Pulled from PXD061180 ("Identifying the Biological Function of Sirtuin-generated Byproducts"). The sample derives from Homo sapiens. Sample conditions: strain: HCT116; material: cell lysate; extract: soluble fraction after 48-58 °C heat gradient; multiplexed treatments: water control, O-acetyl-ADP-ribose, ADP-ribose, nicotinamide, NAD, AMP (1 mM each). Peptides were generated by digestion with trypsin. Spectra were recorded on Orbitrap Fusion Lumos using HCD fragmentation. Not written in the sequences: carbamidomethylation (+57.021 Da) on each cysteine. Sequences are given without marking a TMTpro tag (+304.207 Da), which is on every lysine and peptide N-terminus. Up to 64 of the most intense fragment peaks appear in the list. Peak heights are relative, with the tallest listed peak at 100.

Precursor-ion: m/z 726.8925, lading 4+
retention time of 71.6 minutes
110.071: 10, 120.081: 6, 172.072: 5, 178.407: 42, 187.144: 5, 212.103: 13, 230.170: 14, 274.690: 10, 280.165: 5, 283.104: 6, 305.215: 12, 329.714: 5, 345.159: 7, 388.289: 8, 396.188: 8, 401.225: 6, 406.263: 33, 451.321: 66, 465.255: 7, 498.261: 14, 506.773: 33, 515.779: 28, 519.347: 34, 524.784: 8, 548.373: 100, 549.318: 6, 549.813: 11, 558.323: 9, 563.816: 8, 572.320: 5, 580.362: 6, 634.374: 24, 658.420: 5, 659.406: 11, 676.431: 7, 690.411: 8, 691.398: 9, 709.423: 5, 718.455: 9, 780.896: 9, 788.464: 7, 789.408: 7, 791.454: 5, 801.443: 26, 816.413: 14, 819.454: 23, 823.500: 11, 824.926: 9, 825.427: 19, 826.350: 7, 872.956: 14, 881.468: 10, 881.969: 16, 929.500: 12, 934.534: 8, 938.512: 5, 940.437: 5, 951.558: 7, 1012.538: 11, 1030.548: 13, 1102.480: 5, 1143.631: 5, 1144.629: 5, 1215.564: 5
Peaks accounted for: none
Suggested sequence: unidentified
Measured neutral mass: 2903.541 Da